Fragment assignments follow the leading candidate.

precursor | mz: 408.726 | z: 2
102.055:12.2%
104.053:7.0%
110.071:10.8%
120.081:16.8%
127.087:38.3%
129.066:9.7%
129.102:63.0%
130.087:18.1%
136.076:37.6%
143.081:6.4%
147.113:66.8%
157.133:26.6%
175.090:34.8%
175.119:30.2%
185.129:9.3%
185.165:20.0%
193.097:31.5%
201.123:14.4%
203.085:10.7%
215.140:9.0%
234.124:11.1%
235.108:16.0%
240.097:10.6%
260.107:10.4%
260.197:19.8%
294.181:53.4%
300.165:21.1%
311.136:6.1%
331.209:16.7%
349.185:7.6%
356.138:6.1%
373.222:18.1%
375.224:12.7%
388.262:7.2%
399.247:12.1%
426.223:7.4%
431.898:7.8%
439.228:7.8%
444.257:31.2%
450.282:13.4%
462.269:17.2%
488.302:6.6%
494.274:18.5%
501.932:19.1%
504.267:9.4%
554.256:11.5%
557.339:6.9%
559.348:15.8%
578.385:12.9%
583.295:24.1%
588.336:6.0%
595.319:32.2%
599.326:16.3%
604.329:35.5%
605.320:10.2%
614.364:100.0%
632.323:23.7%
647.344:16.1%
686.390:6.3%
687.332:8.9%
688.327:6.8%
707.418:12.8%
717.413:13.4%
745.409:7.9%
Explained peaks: imm M (104.053), a2 (175.090), y1 (175.119), b2 (203.085), b3 (260.107), y3 (373.222), y4 (444.257), y5 (557.339), y6 (614.364), y7 (745.409)
What it could be:
1) AMGLAPTR	very high, 99%
Modifications: none
Share of listed intensity explained: 21%
Cleavages seen: 6 of 7

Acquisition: Organisms in this study: Cellulophaga lytica and Pseudosulfitobacter pseudonitzschiae. Sample details: material: cells from agar colonies; medium: RMAR agar (1.2% agar). For digestion, trypsin was used. Instrument used: Orbitrap Exploris 480. Fragmentation used: HCD.